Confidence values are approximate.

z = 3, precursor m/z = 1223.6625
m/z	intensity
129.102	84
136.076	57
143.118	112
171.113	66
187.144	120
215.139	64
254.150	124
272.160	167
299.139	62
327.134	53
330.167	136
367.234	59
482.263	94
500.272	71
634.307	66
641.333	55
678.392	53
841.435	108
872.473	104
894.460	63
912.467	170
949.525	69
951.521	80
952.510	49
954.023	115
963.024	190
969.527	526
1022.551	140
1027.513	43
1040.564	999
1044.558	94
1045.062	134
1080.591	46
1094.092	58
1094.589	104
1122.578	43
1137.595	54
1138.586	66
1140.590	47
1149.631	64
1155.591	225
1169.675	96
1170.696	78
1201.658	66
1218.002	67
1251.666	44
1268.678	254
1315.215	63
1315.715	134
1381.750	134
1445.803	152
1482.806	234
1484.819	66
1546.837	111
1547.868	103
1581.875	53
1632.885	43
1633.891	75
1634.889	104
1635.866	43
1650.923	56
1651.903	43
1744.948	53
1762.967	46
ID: GITIDISLWK[Acetyl]FETSKYYVTIIDAPGHRDFIK, 50%; GITIDISLWKFETSK[Acetyl]YYVTIIDAPGHRDFIK, 40%
The peaks do not settle the modification site.
Measured neutral mass: 3667.966 Da
Peak annotations, taking the likeliest candidate:
678.39 → y5
872.47 → y7
969.53 → y8
1040.56 → y9
1155.59 → y10
1268.68 → y11
1381.75 → y12
1482.81 → y13
1581.88 → y14
1744.95 → y15
171.11 → b2
272.16 → b3
500.27 → b5
1546.84 → b13
129.10 → y1-H2O
951.52 → y8-H2O
952.51 → y8-NH3
1022.55 → y9-H2O
1137.60 → y10-H2O
1251.67 → y11-NH3
254.15 → b3-H2O
367.23 → b4-H2O
482.26 → b5-H2O
143.12 → a2
187.14 → int(IT-CO)
215.14 → int(IT)
299.14 → int(YY-CO)
327.13 → int(YY)
330.17 → int(TID)
136.08 → Y immonium

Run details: Origin (species): Homo sapiens. Peptides were produced with trypsin as the protease. For these spectra the fragmentation method was HCD.